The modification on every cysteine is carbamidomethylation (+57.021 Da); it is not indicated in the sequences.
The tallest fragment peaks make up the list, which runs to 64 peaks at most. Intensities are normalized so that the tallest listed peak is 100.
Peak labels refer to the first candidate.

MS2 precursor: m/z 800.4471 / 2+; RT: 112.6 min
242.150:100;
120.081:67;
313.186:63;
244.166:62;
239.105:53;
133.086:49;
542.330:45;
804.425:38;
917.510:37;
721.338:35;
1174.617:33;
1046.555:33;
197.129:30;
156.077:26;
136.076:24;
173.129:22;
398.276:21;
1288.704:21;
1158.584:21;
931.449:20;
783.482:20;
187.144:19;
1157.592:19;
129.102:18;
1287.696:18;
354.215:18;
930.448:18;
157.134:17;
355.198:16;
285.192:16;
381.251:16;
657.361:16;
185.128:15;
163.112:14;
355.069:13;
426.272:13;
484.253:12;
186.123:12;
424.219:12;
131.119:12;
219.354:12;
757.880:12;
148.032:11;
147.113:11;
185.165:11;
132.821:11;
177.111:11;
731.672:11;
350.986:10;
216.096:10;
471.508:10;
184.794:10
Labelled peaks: 147.11 [y1+], 244.17 [y2+], 542.33 [y5+], 657.36 [y6+], 804.43 [y7+], 917.51 [y8+], 1046.56 [y9+], 1174.62 [y10+], 1287.70 [y11+], 242.15 [b3+], 313.19 [b4+], 426.27 [b5+], 129.10 [y1-H2O+], 354.22 [y3-H2O+], 355.20 [y3-NH3+], 1157.59 [y10-NH3+], 285.19 [a4+], 398.28 [a5+], 157.13 [AL-CO internal], 185.13 [AL internal], 120.08 [immonium F], 1288.70 [y11+ isotope]
Rank 1: GALALQEIFDGIQPK 0.90
Modifications: none
Elemental formula: C73H118N18O22
Precursor mass error: +8.0 ppm
Cleavages seen: 10 of 14
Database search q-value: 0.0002
Protein match: Exportin-2 (CSE1L, P55060)
Protein positions: 802-816
Protein's organism: Homo sapiens
Specificity: one end was not made by the enzyme

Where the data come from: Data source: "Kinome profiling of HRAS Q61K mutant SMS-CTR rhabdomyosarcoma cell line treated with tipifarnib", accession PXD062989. Organism: Homo sapiens. Digestion: trypsin. Spectra were acquired by HCD fragmentation; the instrument was Q Exactive HF.